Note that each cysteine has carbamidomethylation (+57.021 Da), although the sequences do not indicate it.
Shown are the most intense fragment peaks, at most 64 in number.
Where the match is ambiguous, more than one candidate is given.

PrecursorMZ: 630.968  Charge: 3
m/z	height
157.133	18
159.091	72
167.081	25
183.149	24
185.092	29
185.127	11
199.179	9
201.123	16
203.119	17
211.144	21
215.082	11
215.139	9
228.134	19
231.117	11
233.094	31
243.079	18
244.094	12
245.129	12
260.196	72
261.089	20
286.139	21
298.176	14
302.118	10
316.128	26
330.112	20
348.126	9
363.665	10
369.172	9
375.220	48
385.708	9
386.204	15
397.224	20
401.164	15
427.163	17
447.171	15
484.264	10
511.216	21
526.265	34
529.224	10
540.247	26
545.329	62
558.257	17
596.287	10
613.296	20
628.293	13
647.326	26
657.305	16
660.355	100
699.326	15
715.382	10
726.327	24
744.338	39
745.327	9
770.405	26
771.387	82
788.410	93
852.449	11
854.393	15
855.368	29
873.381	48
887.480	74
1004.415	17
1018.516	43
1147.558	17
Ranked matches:
- EMSPLWEMVQDGIDLK	99%
Chemical formula: C83H131N19O27S2 | Calculated mass: 1889.8903 Da | Residues the ladder does not order: E1-M2, P4-L5, G12-I13, L15-K16
Matched peaks: 260.20 -> y2 | 375.22 -> y3 | 545.33 -> y5 | 660.36 -> y6 | 788.41 -> y7 | 887.48 -> y8 | 1018.52 -> y9 | 1147.56 -> y10 | 261.09 -> b2 | 348.13 -> b3 | 558.26 -> b5 | 744.34 -> b6 | 873.38 -> b7 | 1004.42 -> b8 | 770.41 -> y7-H2O | 771.39 -> y7-NH3 | 385.71 -> y7-H2O²⁺ | 243.08 -> b2-H2O | 330.11 -> b3-H2O | 427.16 -> b4-H2O | 540.25 -> b5-H2O | 726.33 -> b6-H2O | 855.37 -> b7-H2O | 233.09 -> a2 | 167.08 -> SP-H2O internal | 183.15 -> PL-CO internal | 185.09 -> SP internal | 203.12 -> MV-CO internal | 211.14 -> PL internal | 228.13 -> VQ internal | 231.12 -> MV internal | 244.09 -> QD internal | 286.14 -> DGI internal | 298.18 -> SPL internal | 316.13 -> WE internal | 397.22 -> PLW internal | 401.16 -> DGID internal | 447.17 -> WEM internal | 526.27 -> PLWE internal | 657.31 -> PLWEM internal | 159.09 -> Imm-W

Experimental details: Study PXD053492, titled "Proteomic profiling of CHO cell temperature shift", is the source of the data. The sample comes from Cricetulus griseus. Enzymatic digestion was performed using trypsin. The instrument was Orbitrap Eclipse, and the fragmentation method was HCD.